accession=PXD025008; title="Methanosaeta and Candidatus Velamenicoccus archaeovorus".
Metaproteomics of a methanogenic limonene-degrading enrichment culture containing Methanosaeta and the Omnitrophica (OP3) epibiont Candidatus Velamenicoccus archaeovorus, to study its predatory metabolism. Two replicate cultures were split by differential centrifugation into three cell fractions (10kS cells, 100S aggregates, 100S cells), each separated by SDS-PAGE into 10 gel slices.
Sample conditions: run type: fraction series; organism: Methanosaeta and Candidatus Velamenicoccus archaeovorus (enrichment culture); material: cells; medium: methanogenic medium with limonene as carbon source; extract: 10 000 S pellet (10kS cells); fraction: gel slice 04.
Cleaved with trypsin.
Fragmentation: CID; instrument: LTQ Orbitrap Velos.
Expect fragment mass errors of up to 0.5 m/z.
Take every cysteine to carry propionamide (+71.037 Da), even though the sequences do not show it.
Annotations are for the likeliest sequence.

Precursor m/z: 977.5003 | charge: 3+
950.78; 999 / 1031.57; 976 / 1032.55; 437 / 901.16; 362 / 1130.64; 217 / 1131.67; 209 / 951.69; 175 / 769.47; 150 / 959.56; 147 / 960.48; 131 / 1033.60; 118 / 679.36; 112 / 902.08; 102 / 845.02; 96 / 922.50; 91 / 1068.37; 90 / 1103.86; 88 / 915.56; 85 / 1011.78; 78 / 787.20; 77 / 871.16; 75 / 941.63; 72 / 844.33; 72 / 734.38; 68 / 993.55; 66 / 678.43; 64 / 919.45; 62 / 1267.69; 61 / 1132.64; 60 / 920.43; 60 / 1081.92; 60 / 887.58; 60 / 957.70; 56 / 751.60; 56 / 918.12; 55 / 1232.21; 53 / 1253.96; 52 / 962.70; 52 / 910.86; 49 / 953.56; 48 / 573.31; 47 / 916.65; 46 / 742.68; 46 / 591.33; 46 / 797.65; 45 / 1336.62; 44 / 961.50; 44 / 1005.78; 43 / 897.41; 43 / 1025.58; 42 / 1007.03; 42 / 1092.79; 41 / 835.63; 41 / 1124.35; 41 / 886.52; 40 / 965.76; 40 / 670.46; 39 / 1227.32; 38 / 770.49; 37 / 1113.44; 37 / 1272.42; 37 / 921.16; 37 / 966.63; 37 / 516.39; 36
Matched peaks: 573.31 -> y5-18 | 591.33 -> y5 | 670.46 -> b7 | 769.47 -> b8 | 770.49 -> b8 iso1 | 901.16 -> b18^2 | 950.78 -> b19^2 | 953.56 -> y17^2 | 1025.58 -> b11 | 1031.57 -> y9 | 1032.55 -> y9 iso1 | 1130.64 -> y10 | 1267.69 -> b13
First choice: VGTVELAVGAQEISFADIVPDIDEDSLK
Match probability: 90%
Mods: none | Monoisotopic mass: 2929.4808 Da | Error: -0.6 ppm | Share of listed intensity explained: 50% | Backbone bonds with an ion: 7 of 27 | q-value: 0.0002 | Precursor neutral mass: 2929.479 Da | Order not fixed by the main ion series: V1-A7, G9-Q11, E12-I13, S14-I18, P20-D23, E24-K28